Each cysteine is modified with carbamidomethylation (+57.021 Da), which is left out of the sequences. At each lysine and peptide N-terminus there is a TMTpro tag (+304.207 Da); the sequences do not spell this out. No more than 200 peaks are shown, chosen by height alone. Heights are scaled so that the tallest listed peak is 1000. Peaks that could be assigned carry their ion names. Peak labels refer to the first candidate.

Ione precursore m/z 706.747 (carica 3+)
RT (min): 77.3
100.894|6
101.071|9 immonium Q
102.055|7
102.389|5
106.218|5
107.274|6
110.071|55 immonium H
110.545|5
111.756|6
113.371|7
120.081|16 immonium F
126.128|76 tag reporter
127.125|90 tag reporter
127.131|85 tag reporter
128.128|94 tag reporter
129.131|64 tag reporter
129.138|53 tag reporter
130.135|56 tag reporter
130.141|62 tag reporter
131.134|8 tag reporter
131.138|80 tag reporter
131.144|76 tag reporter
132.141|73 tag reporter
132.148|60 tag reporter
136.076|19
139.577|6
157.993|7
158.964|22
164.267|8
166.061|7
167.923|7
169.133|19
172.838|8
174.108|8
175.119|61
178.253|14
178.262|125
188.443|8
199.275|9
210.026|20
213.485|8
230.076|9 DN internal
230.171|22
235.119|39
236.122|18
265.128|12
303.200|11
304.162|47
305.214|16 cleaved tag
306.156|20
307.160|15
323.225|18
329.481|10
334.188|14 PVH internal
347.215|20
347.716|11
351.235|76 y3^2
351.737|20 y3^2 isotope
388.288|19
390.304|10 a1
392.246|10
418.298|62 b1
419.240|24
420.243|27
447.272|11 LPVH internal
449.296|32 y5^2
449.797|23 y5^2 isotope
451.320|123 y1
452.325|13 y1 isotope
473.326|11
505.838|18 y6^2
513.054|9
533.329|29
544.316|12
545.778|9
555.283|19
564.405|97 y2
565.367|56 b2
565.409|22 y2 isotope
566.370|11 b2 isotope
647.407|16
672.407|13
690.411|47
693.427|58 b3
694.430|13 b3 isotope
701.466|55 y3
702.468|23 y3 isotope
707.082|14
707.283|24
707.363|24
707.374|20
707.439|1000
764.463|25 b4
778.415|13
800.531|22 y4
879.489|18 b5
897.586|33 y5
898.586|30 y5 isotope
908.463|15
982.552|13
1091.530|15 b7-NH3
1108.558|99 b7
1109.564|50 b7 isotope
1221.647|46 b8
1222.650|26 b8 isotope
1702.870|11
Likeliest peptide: LFQADNDLPVHLK
Assignment confidence: 99%
Modifications: only the fixed ones; Chemical formula: C85[13C]14H158N20[15N]4O26; Monoisotopic mass: 2117.2130 Da; Matched intensity: 51%; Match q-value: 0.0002; Protein: Cytochrome c oxidase subunit 7A1, mitochondrial (Cox7a1, P56392); Residues: 32-44; Species: Mus musculus; Measured neutral mass: 2117.219 Da

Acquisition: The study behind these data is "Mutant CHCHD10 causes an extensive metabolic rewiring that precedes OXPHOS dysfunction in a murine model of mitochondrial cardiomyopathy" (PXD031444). The material is from Mus musculus. The sample: material: heart. Protein cleavage by trypsin. For these measurements the instrument was Orbitrap Fusion Lumos and fragmentation was done by HCD.